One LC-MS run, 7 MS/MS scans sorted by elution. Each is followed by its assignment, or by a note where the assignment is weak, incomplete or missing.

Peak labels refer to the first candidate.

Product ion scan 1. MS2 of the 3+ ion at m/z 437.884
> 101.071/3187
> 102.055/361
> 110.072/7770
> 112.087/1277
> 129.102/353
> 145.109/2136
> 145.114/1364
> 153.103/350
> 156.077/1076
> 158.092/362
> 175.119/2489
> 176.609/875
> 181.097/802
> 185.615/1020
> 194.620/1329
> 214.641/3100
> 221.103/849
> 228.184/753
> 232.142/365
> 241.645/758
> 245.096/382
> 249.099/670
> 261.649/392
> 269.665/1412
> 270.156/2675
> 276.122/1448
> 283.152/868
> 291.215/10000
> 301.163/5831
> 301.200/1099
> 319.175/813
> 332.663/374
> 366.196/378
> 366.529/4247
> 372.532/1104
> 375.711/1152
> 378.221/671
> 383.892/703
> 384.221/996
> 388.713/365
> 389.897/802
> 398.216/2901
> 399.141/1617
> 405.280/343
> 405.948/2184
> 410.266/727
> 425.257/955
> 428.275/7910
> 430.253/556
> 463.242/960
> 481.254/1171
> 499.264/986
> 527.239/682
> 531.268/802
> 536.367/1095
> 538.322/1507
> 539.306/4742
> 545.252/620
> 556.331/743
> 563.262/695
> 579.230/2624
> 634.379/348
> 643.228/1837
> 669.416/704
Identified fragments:
m/z 291.215: y1
m/z 428.275: y2
m/z 214.641: y2^2
m/z 556.331: y3
m/z 669.416: y4
m/z 232.142: b1
m/z 399.141: b2
m/z 643.228: b4
m/z 410.266: y2-18
m/z 538.322: y3-18
m/z 539.306: y3-17
m/z 270.156: y3-17^2
m/z 301.163: b2-98
m/z 398.216: b3-98
m/z 545.252: b4-98
m/z 579.230: b4-64
m/z 245.096: internal PM(+15.99)
m/z 101.071: imm(Q)
m/z 110.072: imm(H)
m/z 145.109: intact tag
Rank 1: (+144.10)-SS(+79.97)PM(+15.99)LQHK(+144.10)
Confidence in the match: high
Not ruled out: -

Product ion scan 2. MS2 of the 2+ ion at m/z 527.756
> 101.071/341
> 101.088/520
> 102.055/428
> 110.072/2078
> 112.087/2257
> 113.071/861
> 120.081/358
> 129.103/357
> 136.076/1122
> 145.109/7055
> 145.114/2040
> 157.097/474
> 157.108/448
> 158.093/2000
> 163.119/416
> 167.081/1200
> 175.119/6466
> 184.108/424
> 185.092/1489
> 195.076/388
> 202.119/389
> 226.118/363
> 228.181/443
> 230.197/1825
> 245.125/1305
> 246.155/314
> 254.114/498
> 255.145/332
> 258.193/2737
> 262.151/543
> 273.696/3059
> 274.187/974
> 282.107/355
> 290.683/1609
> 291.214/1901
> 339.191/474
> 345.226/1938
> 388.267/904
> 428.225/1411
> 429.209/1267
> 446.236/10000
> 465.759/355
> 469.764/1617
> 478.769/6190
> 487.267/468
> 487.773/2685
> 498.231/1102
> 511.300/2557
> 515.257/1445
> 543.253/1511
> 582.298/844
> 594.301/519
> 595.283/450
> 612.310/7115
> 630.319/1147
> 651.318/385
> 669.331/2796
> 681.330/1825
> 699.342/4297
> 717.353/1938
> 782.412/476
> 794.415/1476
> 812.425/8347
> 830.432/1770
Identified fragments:
m/z 175.119: y1
m/z 262.151: y2
m/z 446.236: y4
m/z 258.193: b1
m/z 345.226: b2
m/z 157.108: y1-18
m/z 158.093: y1-17
m/z 245.125: y2-17
m/z 428.225: y4-18
m/z 429.209: y4-17
m/z 515.257: y5-98
m/z 612.310: y6-98
m/z 699.342: y7-98
m/z 511.300: b4-98
m/z 782.412: b7-98
m/z 230.197: a1
m/z 478.769: precursor-98^2
m/z 157.097: internal SP-28
m/z 167.081: internal SP-18
m/z 185.092: internal SP
m/z 112.087: imm(R-17)
m/z 145.109: intact tag
Rank 1: (+144.10)-LSPS(+79.97)PSSR
Confidence in the match: high
Not ruled out: -

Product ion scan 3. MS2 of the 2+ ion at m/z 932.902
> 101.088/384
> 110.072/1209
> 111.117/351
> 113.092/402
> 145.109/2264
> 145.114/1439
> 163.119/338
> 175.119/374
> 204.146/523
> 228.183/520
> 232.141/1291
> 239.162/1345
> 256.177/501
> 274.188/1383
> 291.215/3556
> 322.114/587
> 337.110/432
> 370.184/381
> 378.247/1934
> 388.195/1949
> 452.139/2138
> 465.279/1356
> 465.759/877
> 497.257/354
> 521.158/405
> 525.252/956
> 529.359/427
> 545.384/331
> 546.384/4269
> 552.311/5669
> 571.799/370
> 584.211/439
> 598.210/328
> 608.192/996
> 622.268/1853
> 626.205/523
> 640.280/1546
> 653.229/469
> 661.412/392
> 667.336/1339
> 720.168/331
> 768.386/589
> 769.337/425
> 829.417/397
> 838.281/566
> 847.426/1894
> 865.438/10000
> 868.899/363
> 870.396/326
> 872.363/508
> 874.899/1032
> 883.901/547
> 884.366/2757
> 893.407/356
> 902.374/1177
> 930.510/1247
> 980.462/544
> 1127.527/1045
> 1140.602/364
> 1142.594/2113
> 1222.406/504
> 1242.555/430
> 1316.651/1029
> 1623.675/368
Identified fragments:
m/z 291.215: y1
m/z 378.247: y2
m/z 465.279: y3
m/z 552.311: y4
m/z 667.336: y5
m/z 768.386: y6
m/z 865.438: y7
m/z 980.462: y8
m/z 1127.527: y9
m/z 1242.555: y10
m/z 232.141: b1
m/z 274.188: y1-17
m/z 847.426: y7-18
m/z 388.195: b3-98
m/z 525.252: b4-98
m/z 640.280: b5-98
m/z 902.374: b7-98
m/z 204.146: a1
m/z 883.901: precursor-98^2
m/z 110.072: imm(H)
m/z 145.109: intact tag
Rank 1: (+144.10)-SSS(+79.97)HDFDPTDSSSK(+144.10)
Confidence in the match: medium
Not ruled out: (+144.10)-SS(+79.97)SHDFDPTDSSSK(+144.10), very low
Positional isomers that this scan does not fully resolve.

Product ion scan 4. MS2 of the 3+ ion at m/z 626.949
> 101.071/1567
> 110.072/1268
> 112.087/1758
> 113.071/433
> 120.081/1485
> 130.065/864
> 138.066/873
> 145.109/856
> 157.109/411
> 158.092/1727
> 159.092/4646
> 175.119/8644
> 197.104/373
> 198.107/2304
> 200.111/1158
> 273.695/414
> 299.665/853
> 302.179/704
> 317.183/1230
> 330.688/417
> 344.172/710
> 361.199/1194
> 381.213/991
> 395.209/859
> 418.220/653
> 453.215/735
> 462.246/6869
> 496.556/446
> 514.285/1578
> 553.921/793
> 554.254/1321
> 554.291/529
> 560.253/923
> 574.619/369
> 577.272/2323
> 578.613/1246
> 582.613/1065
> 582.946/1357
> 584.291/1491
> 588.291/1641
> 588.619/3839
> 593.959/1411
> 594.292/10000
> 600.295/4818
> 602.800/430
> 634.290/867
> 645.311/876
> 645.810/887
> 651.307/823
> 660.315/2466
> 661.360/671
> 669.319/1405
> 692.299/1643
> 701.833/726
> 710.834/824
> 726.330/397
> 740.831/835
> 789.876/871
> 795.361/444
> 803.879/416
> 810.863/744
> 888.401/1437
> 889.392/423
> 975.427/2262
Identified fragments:
m/z 175.119: y1
m/z 361.199: y2
m/z 462.246: y3
m/z 577.272: y4
m/z 692.299: y5
m/z 453.215: y7^2
m/z 634.290: y10^2
m/z 157.109: y1-18
m/z 158.092: y1-17
m/z 344.172: y2-17
m/z 888.401: y7-17
m/z 975.427: y8-17
m/z 740.831: y13-98^2
m/z 514.285: b4-98
m/z 661.360: b5-98
m/z 395.209: b6-98^2
m/z 602.800: b10-98^2
m/z 660.315: b11-98^2
m/z 710.834: b12-98^2
m/z 803.879: b13-98^2
m/z 594.292: precursor-98^3
m/z 101.071: imm(Q)
m/z 112.087: imm(R-17)
m/z 120.081: imm(F)
m/z 159.092: imm(W)
m/z 145.109: intact tag
Rank 1: (+144.10)-RGSS(+79.97)FQSGRDDTWR
Confidence in the match: medium
Not ruled out: (+144.10)-RGS(+79.97)SFQSGRDDTWR, very low
Positional isomers that this scan does not fully resolve.

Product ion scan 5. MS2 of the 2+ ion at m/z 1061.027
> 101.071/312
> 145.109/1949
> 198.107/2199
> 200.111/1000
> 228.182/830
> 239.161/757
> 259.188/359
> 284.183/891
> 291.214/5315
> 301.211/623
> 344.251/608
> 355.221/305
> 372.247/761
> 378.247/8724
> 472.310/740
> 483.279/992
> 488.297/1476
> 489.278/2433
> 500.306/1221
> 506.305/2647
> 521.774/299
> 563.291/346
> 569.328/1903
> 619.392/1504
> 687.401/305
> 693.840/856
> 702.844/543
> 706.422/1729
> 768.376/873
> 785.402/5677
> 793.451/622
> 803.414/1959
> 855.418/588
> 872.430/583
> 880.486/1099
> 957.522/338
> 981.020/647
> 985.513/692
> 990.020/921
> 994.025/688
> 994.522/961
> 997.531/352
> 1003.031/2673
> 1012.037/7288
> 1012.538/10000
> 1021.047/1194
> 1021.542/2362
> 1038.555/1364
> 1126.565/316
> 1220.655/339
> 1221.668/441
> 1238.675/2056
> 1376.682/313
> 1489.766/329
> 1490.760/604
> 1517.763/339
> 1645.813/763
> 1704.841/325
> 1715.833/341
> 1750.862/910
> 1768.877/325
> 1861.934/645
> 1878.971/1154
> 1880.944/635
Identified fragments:
m/z 291.214: y1
m/z 378.247: y2
m/z 506.305: y3
m/z 619.392: y4
m/z 706.422: y5
m/z 793.451: y6
m/z 880.486: y7
m/z 1038.555: y9
m/z 301.211: b1
m/z 372.247: b2
m/z 500.306: b3
m/z 803.414: b6
m/z 488.297: y3-18
m/z 489.278: y3-17
m/z 1220.655: y11-98
m/z 355.221: b2-17
m/z 483.279: b3-17
m/z 569.328: b4-18
m/z 785.402: b6-18
m/z 872.430: b7-98
m/z 985.513: b8-98
m/z 521.774: b9-98^2
m/z 702.844: b13-98^2
m/z 1517.763: b14-98
m/z 1645.813: b15-98
m/z 344.251: a2
m/z 472.310: a3
m/z 1012.037: precursor-98^2
m/z 101.071: imm(Q)
m/z 145.109: intact tag
m/z 1012.538: precursor-98^2 iso1
m/z 1221.668: y11-98 iso1
Rank 1: (+144.10)-RAQSTDS(+79.97)LGTSSSLQSK(+144.10)
Confidence in the match: low
Not ruled out: (+144.10)-RAQS(+79.97)TDSLGTSSSLQSK(+144.10), very low; (+144.10)-RAQST(+79.97)DSLGTSSSLQSK(+144.10), very low
Positional isomers that this scan does not fully resolve.

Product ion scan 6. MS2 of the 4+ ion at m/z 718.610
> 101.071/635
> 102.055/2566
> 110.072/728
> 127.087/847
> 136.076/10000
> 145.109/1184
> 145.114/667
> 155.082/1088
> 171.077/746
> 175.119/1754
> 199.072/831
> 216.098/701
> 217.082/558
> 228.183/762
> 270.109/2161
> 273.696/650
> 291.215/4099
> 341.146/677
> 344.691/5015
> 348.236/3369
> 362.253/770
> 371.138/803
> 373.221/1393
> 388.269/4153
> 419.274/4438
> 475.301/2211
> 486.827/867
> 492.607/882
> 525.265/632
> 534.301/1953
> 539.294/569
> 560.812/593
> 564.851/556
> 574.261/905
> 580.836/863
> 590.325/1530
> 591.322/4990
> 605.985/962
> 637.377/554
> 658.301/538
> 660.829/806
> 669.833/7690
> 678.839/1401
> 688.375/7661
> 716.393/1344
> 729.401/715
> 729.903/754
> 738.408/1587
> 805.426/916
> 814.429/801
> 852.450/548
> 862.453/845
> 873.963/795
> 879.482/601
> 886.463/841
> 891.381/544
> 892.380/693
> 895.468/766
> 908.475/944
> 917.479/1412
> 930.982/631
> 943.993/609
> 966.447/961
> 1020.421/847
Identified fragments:
m/z 291.215: y1
m/z 348.236: y2
m/z 419.274: y3
m/z 534.301: y4
m/z 591.322: y5
m/z 688.375: y6
m/z 344.691: y6^2
m/z 525.265: b10^3
m/z 580.836: b7-98^2
m/z 637.377: b8-98^2
m/z 738.408: b10-98^2
m/z 127.087: internal PG-28
m/z 155.082: internal PG
m/z 270.109: internal PGD
m/z 341.146: internal PGDA
m/z 102.055: imm(E)
m/z 136.076: imm(Y)
m/z 145.109: intact tag
Rank 1: (+144.10)-DEGK(+144.10)K(+144.10)TS(+79.97)LSDSTTSAYPGDAGK(+144.10)
Confidence in the match: low
Not ruled out: (+144.10)-DEGK(+144.10)K(+144.10)T(+79.97)SLSDSTTSAYPGDAGK(+144.10), very low
Positional isomers that this scan does not fully resolve.

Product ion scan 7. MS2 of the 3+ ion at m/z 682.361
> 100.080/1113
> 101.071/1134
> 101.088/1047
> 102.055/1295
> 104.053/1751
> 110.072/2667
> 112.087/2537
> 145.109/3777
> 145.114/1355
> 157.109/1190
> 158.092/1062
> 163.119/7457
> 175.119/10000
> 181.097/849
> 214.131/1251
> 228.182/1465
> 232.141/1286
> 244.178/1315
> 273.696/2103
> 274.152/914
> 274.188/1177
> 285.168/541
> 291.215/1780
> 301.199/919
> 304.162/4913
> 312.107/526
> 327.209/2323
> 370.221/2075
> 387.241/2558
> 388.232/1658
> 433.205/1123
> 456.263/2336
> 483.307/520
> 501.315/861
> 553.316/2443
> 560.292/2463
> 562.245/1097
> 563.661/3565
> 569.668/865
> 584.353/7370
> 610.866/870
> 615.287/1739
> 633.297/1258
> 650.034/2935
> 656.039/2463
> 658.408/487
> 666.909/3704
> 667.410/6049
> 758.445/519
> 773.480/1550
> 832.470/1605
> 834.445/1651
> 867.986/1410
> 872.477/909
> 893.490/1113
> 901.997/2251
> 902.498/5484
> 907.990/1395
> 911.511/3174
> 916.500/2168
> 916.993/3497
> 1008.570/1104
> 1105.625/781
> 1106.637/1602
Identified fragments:
m/z 175.119: y1
m/z 304.162: y2
m/z 433.205: y3
m/z 562.245: y4
m/z 834.445: y5
m/z 1106.637: y6
m/z 666.909: y8^2
m/z 312.107: b1
m/z 157.109: y1-18
m/z 158.092: y1-17
m/z 285.168: b2-98
m/z 615.287: b5-98
m/z 101.071: imm(Q)
m/z 102.055: imm(E)
m/z 112.087: imm(R-17)
m/z 145.109: intact tag
Rank 1: (+144.10)-S(+79.97)ASQDLIK(+144.10)K(+144.10)EEER
Confidence in the match: medium
Not ruled out: (+144.10)-SAS(+79.97)QDLIK(+144.10)K(+144.10)EEER, very low
Positional isomers that this scan does not fully resolve.

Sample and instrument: The sample was sourced from Mus musculus. The study asks how type I interferon (IFN-α) changes protein phosphorylation in the brain. Primary mouse microglia and astrocytes were treated with IFN-α for 0, 5, 15 and 30 min, and cerebella of transgenic GIFN39 mice with brain-targeted IFN-α production were compared with wild-type mice. Conditions were multiplexed with isobaric labels, and peptides were split into phospho-enriched and non-phosphorylated populations with HILIC fractionation. The sample: material: primary astrocytes; extract: singly phosphorylated peptides; fraction: 2. The protease used was trypsin. Instrument | Q Exactive.